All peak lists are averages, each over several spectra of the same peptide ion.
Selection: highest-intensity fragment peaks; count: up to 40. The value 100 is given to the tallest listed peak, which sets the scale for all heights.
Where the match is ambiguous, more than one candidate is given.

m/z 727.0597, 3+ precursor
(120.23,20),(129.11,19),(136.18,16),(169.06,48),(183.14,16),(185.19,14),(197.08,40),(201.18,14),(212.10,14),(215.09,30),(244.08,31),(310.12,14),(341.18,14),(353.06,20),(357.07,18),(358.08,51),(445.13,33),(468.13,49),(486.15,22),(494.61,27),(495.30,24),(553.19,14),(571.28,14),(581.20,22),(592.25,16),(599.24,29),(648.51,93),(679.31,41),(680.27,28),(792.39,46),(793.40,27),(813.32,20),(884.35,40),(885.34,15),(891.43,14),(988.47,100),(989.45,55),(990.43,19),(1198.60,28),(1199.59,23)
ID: EIQDIVDAPPLPVLSFSPNK
Estimated confidence: confident
Modified residues: none
Formula: C100H159N23O31
Bond coverage: 12 of 19
Residues whose order the peaks leave open: E1-D4, V6-D7, P10-L11, P18-K20
Peaks accounted for: 129.11 = y1-H2O; 215.09 = a2; 244.08 = y2-NH3 or b4^2; 341.18 = y3-NH3; 353.06 = b3-H2O; 358.08 = y3; 445.13 = y4; 468.13 = b4-H2O; 486.15 = b4; 494.61 = y9^2; 571.28 = a5; 581.20 = b5-H2O; 592.25 = y5; 599.24 = b5; 648.51 = y12^2; 679.31 = y6; 792.39 = y7; 793.40 = y7 iso1; 813.32 = b7; 884.35 = b8; 885.34 = b8 iso1; 891.43 = y8; 988.47 = y9; 989.45 = y9 iso1; 1198.60 = y11; 1199.59 = y11 iso1

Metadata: Sample from Zea mays. Fragmentation technique: HCD. Fragment m/z values are accurate only to about 0.5.